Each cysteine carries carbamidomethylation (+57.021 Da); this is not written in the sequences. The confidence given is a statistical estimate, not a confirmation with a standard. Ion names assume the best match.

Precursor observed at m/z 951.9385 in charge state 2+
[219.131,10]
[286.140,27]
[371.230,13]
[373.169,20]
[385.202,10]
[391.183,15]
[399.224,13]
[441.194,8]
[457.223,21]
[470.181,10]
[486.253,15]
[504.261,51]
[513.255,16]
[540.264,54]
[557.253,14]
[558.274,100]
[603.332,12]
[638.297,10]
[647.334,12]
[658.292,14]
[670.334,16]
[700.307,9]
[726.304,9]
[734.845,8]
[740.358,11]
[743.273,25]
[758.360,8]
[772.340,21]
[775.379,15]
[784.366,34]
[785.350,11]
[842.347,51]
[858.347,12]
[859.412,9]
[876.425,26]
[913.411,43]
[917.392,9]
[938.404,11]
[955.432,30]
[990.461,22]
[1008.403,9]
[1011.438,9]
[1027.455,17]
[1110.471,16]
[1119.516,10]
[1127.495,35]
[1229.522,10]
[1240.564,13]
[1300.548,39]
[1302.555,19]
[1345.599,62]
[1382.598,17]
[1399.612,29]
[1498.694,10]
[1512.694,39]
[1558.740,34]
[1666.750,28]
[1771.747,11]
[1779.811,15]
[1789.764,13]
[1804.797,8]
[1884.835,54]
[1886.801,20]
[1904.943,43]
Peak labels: 219.131 is y2 +LS, 391.183 is y4 +GD, 504.261 is y5 +I, 603.332 is y6 +V, 775.379 is y8 +GD, 876.425 is y9 +T, 990.461 is y10 +N, 1119.516 is y11 +E, 1345.599 is y13 +PE, 457.223 is b4, 558.274 is b5 +T, 784.366 is b7 +PE, 913.411 is b8 +E, 1027.455 is b9 +N, 1300.548 is b12 +TGD, 1399.612 is b13 +V, 1512.694 is b14 +I, 373.169 is y4-H2O, 486.253 is y5-H2O, 540.264 is b5-H2O, 1110.471 is b10-H2O, 1382.598 is b13-NH3, 1666.750 is b16-H2O, 1779.811 is b17-H2O, 286.140 is internal-IGD, 399.224 is internal-IGDL
First choice: VEVETPEENTGDVIGDLS
Assignment confidence: 99%
PTMs: none
Formula: C79H127N19O35
Mass error: -6.2 ppm
Intensity explained: 54%
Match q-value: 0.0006
Cleavage: one end was not made by the enzyme

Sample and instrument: Protein cleavage by trypsin. Acquired on timsTOF Pro.